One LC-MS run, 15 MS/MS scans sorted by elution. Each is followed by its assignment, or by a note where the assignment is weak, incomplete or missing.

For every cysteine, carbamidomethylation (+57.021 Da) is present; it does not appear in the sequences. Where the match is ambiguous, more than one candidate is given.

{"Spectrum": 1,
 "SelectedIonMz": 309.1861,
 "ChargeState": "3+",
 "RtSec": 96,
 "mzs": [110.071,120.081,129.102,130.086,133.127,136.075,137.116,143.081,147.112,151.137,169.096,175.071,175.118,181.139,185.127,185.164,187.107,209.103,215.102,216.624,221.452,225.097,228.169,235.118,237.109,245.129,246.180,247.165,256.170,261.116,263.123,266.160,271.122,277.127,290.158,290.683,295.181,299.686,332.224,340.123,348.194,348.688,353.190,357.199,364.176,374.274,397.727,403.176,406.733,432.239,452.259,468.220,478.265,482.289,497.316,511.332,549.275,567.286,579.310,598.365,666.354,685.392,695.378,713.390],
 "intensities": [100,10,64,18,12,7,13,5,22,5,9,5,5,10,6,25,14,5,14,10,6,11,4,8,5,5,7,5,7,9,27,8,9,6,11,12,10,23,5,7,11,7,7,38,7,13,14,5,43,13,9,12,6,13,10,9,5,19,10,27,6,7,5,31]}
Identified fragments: 110.071: imm H, 129.102: y1-18, 406.733: y7^2, 357.199: y6^2, 713.390: y6, 598.365: y5, 185.164: a2, 299.686: y5^2, 147.112: y1, 130.086: y1-17, 397.727: y7-18^2, 215.102: internal-VD, 187.107: internal-VD-28, 374.274: y3, 290.683: y5-18^2, 468.220: internal-DSHK, 225.097: internal-SH, 348.194: y6-18^2, 452.259: internal-SHKV, 511.332: y4, 266.160: internal-HK, 256.170: y4^2, 348.688: y6-17^2, 340.123: internal-DSH, 246.180: y2, 353.190: internal-SHK, 695.378: y6-18, 228.169: y2-18
Best candidate: IVDSHKVK (confidence 0.99)
Mods: none; Calculated monoisotopic mass: 924.5393 Da; Organism: Homo sapiens; Observed mass: 924.536 Da

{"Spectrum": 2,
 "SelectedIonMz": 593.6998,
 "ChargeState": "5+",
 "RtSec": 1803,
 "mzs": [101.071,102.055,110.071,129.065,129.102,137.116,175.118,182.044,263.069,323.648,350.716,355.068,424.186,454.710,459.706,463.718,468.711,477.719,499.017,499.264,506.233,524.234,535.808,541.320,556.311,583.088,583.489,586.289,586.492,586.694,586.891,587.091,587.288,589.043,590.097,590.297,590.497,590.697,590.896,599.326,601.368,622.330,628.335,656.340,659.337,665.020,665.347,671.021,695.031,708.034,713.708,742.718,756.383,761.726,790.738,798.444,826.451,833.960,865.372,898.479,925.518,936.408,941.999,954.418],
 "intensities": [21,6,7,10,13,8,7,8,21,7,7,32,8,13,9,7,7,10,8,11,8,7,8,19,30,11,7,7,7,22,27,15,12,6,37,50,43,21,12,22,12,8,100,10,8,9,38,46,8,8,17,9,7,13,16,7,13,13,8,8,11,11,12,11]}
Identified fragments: 628.335: y18^3, 590.297: parent-17^5, 671.021: y19^3, 590.497: parent-17^5+i, 590.097: parent-18^5, 556.311: y16^3, 599.326: y17^3, 590.697: parent-17^5+2i, 101.071: imm Q, 541.320: y10^2, 713.708: y21^3, 790.738: y24^3, 761.726: y23^3, 833.960: y16^2, 590.896: parent-17^5+3i, 941.999: y18^2, 601.368: y5, 936.408: b10-18, 954.418: b10, 129.065: internal-GA, 477.719: b10^2, 742.718: y22^3, 865.372: b9-18, 898.479: y17^2, 506.233: b4-18, 468.711: b10-18^2, 798.444: y15^2, 110.071: imm H, 175.118: y1, 102.055: a1
Best candidate: EKEHASGSGAQSEAAGRTEPTGPKLEALR (confidence 0.90)
Mods: none; Calculated monoisotopic mass: 2963.4697 Da; Organism: Homo sapiens; Observed mass: 2963.463 Da

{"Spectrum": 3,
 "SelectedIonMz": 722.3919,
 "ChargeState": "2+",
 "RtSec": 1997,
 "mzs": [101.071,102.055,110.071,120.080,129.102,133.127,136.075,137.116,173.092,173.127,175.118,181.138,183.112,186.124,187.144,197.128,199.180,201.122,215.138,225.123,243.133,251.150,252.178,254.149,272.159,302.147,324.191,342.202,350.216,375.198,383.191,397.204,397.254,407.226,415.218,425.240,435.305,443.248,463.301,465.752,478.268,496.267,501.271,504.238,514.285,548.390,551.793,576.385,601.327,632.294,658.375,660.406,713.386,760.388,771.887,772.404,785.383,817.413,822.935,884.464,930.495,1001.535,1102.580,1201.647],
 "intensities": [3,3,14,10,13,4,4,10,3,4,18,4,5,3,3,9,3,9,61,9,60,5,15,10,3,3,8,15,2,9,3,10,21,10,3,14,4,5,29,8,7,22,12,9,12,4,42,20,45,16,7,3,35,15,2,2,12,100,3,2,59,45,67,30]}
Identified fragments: 817.413: y7, 1102.580: y10, 215.138: a2, 243.133: b2, 930.495: y8, 601.327: y11^2, 1001.535: y9, 551.793: y10^2, 713.386: parent-18^2, 1201.647: y11, 175.118: y1, 632.294: y5, 342.202: b3, 760.388: y6, 425.240: b4-18, 514.285: b5, 501.271: y9^2, 254.149: internal-VTA-18, 375.198: y3, 225.123: b2-18, 504.238: y4, 201.122: internal-VT, 465.752: y8^2, 324.191: b3-18, 183.112: internal-VT-18, 443.248: b4, 173.127: internal-VT-28, 272.159: internal-VTA, 186.124: internal-GK, 173.092: internal-TA, 101.071: imm Q, 102.055: a1
Best candidate: EIVTALGKQEAER (confidence 0.99)
Mods: none; Calculated monoisotopic mass: 1442.7729 Da; Organism: Homo sapiens; Observed mass: 1442.769 Da

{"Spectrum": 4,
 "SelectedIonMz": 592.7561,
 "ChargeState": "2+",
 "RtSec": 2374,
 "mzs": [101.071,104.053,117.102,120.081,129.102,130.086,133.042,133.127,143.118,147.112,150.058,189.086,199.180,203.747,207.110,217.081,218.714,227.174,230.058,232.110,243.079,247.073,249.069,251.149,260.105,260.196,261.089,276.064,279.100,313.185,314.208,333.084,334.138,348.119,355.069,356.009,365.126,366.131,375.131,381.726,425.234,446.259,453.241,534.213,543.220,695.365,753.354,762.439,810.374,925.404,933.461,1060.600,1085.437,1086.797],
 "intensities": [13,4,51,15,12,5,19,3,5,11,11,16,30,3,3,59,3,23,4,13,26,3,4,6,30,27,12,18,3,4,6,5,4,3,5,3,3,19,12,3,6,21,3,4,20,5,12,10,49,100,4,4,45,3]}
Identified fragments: 925.404: y8, 810.374: y7, 1085.437: y9, 260.105: b2, 260.196: y2, 446.259: y4, 543.220: y9^2, 133.042: imm C(cam), 276.064: internal-CD, 120.081: imm F, 232.110: a2, 129.102: y1-18, 753.354: y6, 375.131: b3, 147.112: y1, 333.084: internal-CDG, 130.086: y1-17, 534.213: y9-18^2, 334.138: internal-FGE, 365.126: internal-GCF
Best candidate: VCDGCFGELK (confidence 0.99)
Mods: only the fixed ones; Calculated monoisotopic mass: 1183.5002 Da; Organism: Homo sapiens; Observed mass: 1183.498 Da

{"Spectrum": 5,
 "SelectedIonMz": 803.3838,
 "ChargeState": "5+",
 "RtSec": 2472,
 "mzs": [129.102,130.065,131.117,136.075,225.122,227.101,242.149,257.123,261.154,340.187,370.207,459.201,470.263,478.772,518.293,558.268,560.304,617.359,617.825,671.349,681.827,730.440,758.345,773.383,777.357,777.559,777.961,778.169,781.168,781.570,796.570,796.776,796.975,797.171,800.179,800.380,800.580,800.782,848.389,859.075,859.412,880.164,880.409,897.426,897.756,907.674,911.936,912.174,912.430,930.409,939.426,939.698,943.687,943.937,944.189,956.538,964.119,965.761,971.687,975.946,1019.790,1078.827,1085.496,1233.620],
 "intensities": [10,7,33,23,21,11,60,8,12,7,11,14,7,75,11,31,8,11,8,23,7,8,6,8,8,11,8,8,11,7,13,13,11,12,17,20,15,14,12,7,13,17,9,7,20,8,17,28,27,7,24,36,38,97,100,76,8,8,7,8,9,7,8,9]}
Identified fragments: 956.538: y8, 478.772: y8^2, 242.149: b2, 136.075: imm Y, 225.122: b2-17, 897.756: y26^3+i, 261.154: y2, 370.207: b3, 617.359: y5, 518.293: y4, 129.102: y1-18, 1019.790: b29^3, 560.304: y9^2, 964.119: y28^3, 730.440: y6, 773.383: y22^3, 897.426: y26^3, 470.263: y8-17^2, 340.187: internal-PEI
Best candidate: LQQQQRPEDAEDGAEGGGKRGEAGWEGGYPEIVKENK (confidence 0.90)
Mods: none; Calculated monoisotopic mass: 4011.8947 Da; Organism: Homo sapiens; Observed mass: 4011.883 Da

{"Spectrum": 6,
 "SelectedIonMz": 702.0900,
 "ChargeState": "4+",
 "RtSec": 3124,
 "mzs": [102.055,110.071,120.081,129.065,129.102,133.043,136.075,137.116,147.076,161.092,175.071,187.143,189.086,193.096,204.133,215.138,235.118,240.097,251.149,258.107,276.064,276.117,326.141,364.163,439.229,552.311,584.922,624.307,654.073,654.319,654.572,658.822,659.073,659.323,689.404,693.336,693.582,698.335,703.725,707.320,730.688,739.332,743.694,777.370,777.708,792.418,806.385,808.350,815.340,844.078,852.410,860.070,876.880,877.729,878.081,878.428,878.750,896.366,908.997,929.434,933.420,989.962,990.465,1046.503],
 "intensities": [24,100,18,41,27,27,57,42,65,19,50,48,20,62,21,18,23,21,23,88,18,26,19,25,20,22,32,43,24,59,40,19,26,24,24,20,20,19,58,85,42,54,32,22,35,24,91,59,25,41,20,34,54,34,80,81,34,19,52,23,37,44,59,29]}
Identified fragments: 110.071: imm H, 806.385: y20^3, 258.107: b3-18, 707.320: y11^2, 147.076: a2, 808.350: y13^2, 990.465: y16^2+i, 136.075: imm Y, 876.880: y14^2, 175.071: b2, 187.143: internal-TL-28, 989.962: y16^2, 844.078: y21^3, 933.420: y15^2, 777.708: y19^3+i, 584.922: y14^3, 743.694: y18^3, 1046.503: y17^2, 129.102: y1-18, 133.043: imm C(cam), 276.117: b3, 364.163: y3, 251.149: internal-HL, 777.370: y19^3, 204.133: y2, 439.229: internal-LSTH, 189.086: internal-ST, 896.366: y7, 161.092: internal-ST-28, 120.081: imm F, 215.138: internal-TL
Best candidate: SSTLSTHLLIHSDTRPYPCQFCGK (confidence 0.99)
Mods: only the fixed ones; Calculated monoisotopic mass: 2804.3374 Da; Organism: Homo sapiens; Observed mass: 2804.331 Da

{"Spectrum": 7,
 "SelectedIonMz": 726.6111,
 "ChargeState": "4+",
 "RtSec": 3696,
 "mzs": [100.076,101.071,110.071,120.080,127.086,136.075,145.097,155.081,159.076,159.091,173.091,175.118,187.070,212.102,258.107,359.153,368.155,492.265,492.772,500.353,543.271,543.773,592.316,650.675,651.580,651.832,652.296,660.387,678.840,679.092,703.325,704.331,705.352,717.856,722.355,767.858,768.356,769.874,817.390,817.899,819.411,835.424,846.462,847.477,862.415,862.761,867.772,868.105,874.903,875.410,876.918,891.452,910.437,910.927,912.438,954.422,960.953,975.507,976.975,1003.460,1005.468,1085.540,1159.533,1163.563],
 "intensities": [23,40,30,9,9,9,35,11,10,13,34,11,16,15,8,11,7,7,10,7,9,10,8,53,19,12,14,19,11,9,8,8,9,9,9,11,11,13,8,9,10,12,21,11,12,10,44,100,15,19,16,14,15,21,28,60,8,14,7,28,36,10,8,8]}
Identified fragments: 868.105: y22^3+i, 954.422: b9, 650.675: y16^3, 867.772: y22^3, 101.071: imm Q, 110.071: imm H, 846.462: y6, 660.387: y5, 910.437: b17^2, 975.507: y16^2, 159.091: imm W, 835.424: y21^3, 175.118: y1, 120.080: imm F, 722.355: parent-17^4, 960.953: b18^2, 500.353: y4, 492.265: y7^2
Best candidate: SSQPPADRDPAPFRAEPTHWCLLVR (confidence 0.90)
Mods: only the fixed ones; Calculated monoisotopic mass: 2902.4297 Da; Organism: Homo sapiens; Observed mass: 2902.415 Da

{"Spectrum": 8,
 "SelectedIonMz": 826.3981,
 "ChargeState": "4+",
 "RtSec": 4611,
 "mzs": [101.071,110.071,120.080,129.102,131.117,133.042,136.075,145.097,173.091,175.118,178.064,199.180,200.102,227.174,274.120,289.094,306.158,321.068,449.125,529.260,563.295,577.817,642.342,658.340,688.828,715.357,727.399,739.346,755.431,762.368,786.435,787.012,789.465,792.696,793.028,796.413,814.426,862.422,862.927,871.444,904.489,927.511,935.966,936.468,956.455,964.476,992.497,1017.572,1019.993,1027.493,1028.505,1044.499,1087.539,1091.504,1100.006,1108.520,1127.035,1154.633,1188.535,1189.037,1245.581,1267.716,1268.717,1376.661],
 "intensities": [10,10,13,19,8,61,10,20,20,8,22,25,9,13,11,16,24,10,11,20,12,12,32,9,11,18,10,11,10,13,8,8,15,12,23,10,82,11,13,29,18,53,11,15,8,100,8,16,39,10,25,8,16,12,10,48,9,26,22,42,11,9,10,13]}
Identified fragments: 964.476: y15^2, 814.426: b8, 133.042: imm C(cam), 927.511: b9, 1108.520: y17^2, 1189.037: y18^2+i, 1019.993: y16-17^2, 871.444: y13^2, 1154.633: y9, 199.180: internal-LI-28, 1028.505: y16^2, 306.158: y2, 793.028: y18^3+i, 1188.535: y18^2, 145.097: a2, 173.091: b2, 715.357: b7, 904.489: y7, 1017.572: y8, 1087.539: b10, 289.094: internal-CQ, 789.465: y6, 936.468: y14^2+i, 227.174: internal-LI, 862.927: y13-17^2, 563.295: y4, 577.817: y9^2, 792.696: y18^3, 449.125: internal-CCQ, 274.120: internal-LC, 935.966: y14^2, 739.346: y17^3, 796.413: b8-18, 727.399: y11^2, 1268.717: y10+i, 1100.006: y17-17^2, 321.068: internal-CC, 101.071: imm Q, 110.071: imm H, 658.340: b6, 1267.716: y10, 175.118: y1, 786.435: a8
Best candidate: TALKEDGVLCCQGECQWLHLDLIKEMR (confidence 0.99)
Mods: only the fixed ones; Calculated monoisotopic mass: 3301.5716 Da; Organism: Homo sapiens; Observed mass: 3301.563 Da

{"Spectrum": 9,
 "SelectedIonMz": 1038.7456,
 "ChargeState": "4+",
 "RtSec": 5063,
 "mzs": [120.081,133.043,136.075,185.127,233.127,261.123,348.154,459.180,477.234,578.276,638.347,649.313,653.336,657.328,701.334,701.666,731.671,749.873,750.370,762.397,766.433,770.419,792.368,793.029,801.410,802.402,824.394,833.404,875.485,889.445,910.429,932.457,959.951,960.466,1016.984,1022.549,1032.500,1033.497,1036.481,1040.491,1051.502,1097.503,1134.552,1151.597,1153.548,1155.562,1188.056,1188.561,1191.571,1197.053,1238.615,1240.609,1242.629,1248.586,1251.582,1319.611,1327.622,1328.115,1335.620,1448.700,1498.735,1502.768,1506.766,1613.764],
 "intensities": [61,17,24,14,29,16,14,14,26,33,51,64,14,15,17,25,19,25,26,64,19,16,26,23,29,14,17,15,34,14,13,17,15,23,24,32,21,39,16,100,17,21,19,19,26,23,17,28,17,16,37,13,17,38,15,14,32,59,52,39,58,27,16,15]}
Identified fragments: 762.397: y8, 649.313: y7, 120.081: imm F, 1328.115: b24^2+i, 1498.735: y14, 1238.615: y12, 875.485: y9, 578.276: y6, 1327.622: b24^2, 1022.549: y10, 233.127: internal-PY-28, 1188.561: b22-17^2, 1153.548: b21^2, 750.370: y14^2+i, 477.234: y5, 749.873: y14^2, 136.075: imm Y, 1016.984: b19^2, 731.671: b20^3, 1134.552: y11-17, 1151.597: y11, 1188.056: b22-18^2, 133.043: imm C(cam), 1051.502: y19-18^2, 1197.053: b22^2, 261.123: internal-PY, 959.951: b18^2, 348.154: internal-PYS, 185.127: internal-LA, 910.429: b17^2
Best candidate: (+43.01)-SNTTSKPSHLVDAHTAEVNCLSFNPYSEFILATGSADK (confidence 0.80); or SNTTSK(+43.01)PSHLVDAHTAEVNCLSFNPYSEFILATGSADK (confidence 0.10)
Positional isomers that this scan does not fully resolve.
Organism: Homo sapiens; Observed mass: 4150.953 Da

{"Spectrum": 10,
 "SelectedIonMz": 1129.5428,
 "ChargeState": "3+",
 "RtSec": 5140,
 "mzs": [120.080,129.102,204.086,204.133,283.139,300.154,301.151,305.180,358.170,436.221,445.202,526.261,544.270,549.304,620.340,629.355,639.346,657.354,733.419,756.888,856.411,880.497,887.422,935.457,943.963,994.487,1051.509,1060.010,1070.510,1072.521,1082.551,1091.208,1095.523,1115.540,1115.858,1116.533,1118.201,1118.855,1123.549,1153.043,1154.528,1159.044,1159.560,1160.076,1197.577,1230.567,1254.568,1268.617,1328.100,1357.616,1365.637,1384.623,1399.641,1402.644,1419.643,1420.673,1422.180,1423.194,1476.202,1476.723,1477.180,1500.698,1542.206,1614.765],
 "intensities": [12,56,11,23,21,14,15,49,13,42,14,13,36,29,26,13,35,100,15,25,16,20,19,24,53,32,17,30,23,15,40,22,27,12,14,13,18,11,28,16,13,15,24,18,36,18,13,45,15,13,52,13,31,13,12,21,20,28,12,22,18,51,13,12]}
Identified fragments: 657.354: b7, 129.102: y1-18, 943.963: b18^2, 1365.637: y25^2, 1500.698: y14, 305.180: y3, 1268.617: y12, 436.221: y4, 1082.551: y10, 1197.577: y11, 544.270: b6, 639.346: b7-18, 994.487: b19^2, 1060.010: b20^2, 549.304: y5, 1123.549: parent-18^3, 1095.523: b21^2, 620.340: y6, 756.888: b15^2, 935.457: b18-17^2, 1070.510: b11, 204.133: y2, 283.139: b3-18, 880.497: y8, 1422.180: y26^2, 887.422: b17^2, 1153.043: b22^2, 301.151: b3, 733.419: y7, 445.202: b5, 629.355: a7, 526.261: b6-18, 358.170: b4, 1476.202: b28^2, 120.080: imm F
Best candidate: N(+0.98)GKGSVLPNSDKKADCTITMADSDFLALMTGK (confidence 0.99)
Mods: deamidation on N1; Calculated monoisotopic mass: 3385.6204 Da; Organism: Homo sapiens; Observed mass: 3385.607 Da

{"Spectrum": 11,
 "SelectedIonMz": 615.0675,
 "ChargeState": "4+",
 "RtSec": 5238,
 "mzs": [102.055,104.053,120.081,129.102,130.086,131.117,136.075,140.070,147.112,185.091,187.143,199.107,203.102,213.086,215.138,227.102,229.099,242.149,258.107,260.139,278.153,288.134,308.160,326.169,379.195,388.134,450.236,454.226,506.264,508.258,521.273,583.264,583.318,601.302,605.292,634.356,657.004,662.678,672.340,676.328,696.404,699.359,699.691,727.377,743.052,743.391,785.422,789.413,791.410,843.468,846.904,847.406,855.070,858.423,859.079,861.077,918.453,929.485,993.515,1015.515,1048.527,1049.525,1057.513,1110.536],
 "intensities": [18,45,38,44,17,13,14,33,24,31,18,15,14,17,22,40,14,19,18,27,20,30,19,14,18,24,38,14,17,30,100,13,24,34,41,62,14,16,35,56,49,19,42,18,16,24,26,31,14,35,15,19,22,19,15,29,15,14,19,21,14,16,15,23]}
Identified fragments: 521.273: y5, 634.356: y6, 104.053: imm M, 129.102: y1-18, 450.236: y4, 120.081: imm F, 260.139: y2-18, 147.112: y1, 743.391: y19^3+i, 278.153: y2, 993.515: y17^2, 847.406: b14-17^2, 102.055: a1, 727.377: b19^3, 379.195: y3, 213.086: b2-18, 130.086: y1-17, 662.678: y17^3, 743.052: y19^3, 1049.525: y10+i, 846.904: b14-18^2, 454.226: b4-18, 326.169: b3-18, 1048.527: y10, 203.102: a2, 136.075: imm Y, 583.264: b5-18
Best candidate: ETLQELYKEFKGDEILAATMK (confidence 0.90)
Mods: none; Calculated monoisotopic mass: 2456.2509 Da; Organism: Homo sapiens; Observed mass: 2456.241 Da

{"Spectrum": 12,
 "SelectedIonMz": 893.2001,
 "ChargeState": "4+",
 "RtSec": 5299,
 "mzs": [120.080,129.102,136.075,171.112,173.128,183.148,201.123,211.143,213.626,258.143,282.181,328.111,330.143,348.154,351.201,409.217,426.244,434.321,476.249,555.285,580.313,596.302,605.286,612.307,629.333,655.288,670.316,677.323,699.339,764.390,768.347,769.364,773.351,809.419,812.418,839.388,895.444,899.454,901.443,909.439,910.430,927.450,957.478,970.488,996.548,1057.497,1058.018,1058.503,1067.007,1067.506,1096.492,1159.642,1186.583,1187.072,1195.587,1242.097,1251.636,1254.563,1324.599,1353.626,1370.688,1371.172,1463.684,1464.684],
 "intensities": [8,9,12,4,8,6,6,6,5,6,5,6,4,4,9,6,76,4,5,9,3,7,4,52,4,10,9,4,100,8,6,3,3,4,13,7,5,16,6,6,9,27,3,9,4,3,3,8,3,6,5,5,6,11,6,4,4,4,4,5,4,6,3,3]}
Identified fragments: 699.339: y7, 426.244: y4, 612.307: y6, 927.450: b10, 899.454: y9, 812.418: y8, 136.075: imm Y, 1187.072: b23-17^2, 655.288: internal-PDDVLD, 555.285: y5, 970.488: y10, 173.128: internal-SL-28, 764.390: b9, 596.302: b7, 1371.172: b27-17^2, 1195.587: b23^2, 409.217: y4-17, 258.143: b3, 201.123: internal-SL, 328.111: internal-PDD, 183.148: internal-PL-28, 909.439: b10-18, 211.143: internal-PL, 213.626: y4^2, 282.181: internal-PLA, 1353.626: b14, 476.249: internal-KPYS, 348.154: internal-PYS, 330.143: internal-PYS-18, 1254.563: b13, 171.112: b2
Best candidate: VASPPSGPAYPDDVLDYGLKPYSPLASLSGEPPGR (confidence 0.90)
Mods: none; Calculated monoisotopic mass: 3568.7726 Da; Organism: Homo sapiens; Observed mass: 3568.771 Da

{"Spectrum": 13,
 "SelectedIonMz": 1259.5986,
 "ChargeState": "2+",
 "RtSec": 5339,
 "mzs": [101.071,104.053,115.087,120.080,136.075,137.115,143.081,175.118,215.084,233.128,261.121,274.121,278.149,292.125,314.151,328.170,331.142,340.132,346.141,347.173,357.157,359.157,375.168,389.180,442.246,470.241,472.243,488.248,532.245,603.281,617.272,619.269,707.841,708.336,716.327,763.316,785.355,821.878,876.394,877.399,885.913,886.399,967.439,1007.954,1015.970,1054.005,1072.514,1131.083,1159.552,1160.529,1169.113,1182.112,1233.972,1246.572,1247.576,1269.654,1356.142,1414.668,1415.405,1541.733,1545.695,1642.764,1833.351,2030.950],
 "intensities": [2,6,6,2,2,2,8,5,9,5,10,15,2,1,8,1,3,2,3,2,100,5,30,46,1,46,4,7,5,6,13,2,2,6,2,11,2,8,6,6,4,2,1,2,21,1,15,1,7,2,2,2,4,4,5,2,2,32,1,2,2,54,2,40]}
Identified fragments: 357.157: b3-18, 1642.764: y16, 389.180: internal-PYQ, 470.241: b4-18, 1414.668: y14, 375.168: b3, 1015.970: y19^2, 274.121: b2, 1072.514: y10, 617.272: internal-PYQPM, 763.316: y7, 261.121: internal-PY, 143.081: b1, 821.878: y16^2, 1159.552: y11, 488.248: b4, 877.399: y17-17^2, 603.281: y6, 876.394: y8, 115.087: a1, 104.053: imm M, 233.128: internal-PY-28, 1247.576: y12+i, 532.245: y5, 175.118: y1, 885.913: y17^2, 1246.572: y12, 707.841: y14^2, 347.173: a3, 1545.695: y15, 101.071: imm Q, 136.075: imm Y, 967.439: y18^2, 292.125: internal-YQ
Best candidate: (+43.01)-VMTIPYQPMPASSPVICAGGQDR (confidence 0.99)
Mods: carbamylation on the N-terminus; Calculated monoisotopic mass: 2517.1814 Da; Organism: Homo sapiens; Observed mass: 2517.183 Da

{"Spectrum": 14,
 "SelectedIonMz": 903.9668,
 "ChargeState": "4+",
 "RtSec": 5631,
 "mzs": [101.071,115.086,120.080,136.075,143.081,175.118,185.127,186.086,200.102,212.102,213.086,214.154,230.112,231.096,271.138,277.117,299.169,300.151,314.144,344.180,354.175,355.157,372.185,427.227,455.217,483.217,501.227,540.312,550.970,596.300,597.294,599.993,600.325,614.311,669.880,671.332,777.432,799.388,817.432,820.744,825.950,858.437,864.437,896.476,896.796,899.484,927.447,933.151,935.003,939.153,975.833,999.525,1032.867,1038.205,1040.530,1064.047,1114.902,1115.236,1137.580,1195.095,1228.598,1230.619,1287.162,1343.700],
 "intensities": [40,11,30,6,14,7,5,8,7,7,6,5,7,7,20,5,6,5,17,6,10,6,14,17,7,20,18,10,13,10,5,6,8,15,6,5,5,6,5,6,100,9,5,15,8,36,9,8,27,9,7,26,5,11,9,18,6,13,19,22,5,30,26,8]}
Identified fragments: 825.950: y16^2, 101.071: imm Q, 899.484: y17^2, 1230.619: y23^2, 120.080: imm F, 935.003: y18^2, 1287.162: y24^2, 999.525: y19^2, 1195.095: y22^2, 271.138: b3, 483.217: b5-18, 1137.580: y21^2, 1064.047: y20^2, 501.227: b5, 314.144: internal-GQQ, 427.227: internal-LGQQ, 614.311: b6, 143.081: b2, 372.185: b4, 1115.236: y31^3+i, 550.970: y16^3, 1038.205: y29^3, 115.086: a2, 596.300: b6-18, 354.175: b4-18, 927.447: b9, 1040.530: b10, 858.437: y24^3, 186.086: internal-GQ, 1343.700: y25^2, 600.325: y17^3+i, 231.096: internal-TE, 212.102: internal-PGG, 175.118: y1, 200.102: internal-AQ, 230.112: internal-QT, 799.388: b8, 355.157: b4-17, 669.880: y13^2, 599.993: y17^3, 820.744: y23^3, 213.086: internal-TE-18, 299.169: internal-LGQ, 344.180: internal-TEL, 1114.902: y31^3, 817.432: y16-17^2, 185.127: internal-LA, 671.332: b7, 777.432: y15^2, 277.117: internal-FE
Best candidate: AAQTELGQQILADFEEAFPSQGTKRPGGPSNVLR (confidence 0.99)
Mods: none; Calculated monoisotopic mass: 3611.8332 Da; Organism: Homo sapiens; Observed mass: 3611.838 Da

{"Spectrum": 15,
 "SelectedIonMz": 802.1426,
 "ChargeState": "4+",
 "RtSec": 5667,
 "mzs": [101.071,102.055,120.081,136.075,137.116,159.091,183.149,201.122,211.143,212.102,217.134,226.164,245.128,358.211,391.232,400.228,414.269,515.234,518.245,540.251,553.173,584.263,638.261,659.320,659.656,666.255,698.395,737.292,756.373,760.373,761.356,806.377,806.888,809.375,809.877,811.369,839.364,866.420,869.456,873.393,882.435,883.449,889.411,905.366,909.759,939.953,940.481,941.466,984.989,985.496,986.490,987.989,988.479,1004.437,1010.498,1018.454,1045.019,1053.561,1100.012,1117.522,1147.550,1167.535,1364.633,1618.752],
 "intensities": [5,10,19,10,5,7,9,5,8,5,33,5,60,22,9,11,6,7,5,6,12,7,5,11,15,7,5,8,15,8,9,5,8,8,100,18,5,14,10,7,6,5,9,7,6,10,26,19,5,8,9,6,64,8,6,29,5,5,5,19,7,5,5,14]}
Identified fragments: 809.877: y14^2, 988.479: y17^2, 245.128: b2, 217.134: a2, 1018.454: b8, 358.211: b3, 120.081: imm F, 1117.522: b9, 659.656: y17^3+i, 866.420: y15^2, 1618.752: y14, 659.320: y17^3, 939.953: y16^2, 102.055: imm E, 761.356: y13^2, 889.411: b7, 760.373: b6, 1147.550: y9, 540.251: y14^3, 518.245: b4, 1045.019: y18^2, 201.122: y2-17
Best candidate: MIICLEEEVLPFIPSASEHM(+15.99)LKDCEAK (confidence 0.90)
Mods: oxidation on M20; Calculated monoisotopic mass: 3204.5215 Da; Organism: Homo sapiens; Observed mass: 3204.541 Da

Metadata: The biological source of the sample is Homo sapiens. Conditions of this sample: extract: whole proteome; method: triplex SILAC (light/medium/heavy), basic reversed-phase fractionation, Q Exactive; silac mix: light lenalidomide 1 uM, medium lenalidomide 10 uM, heavy DMSO; fraction: 17. Digestion of the proteins employed trypsin. Fragmentation method: HCD.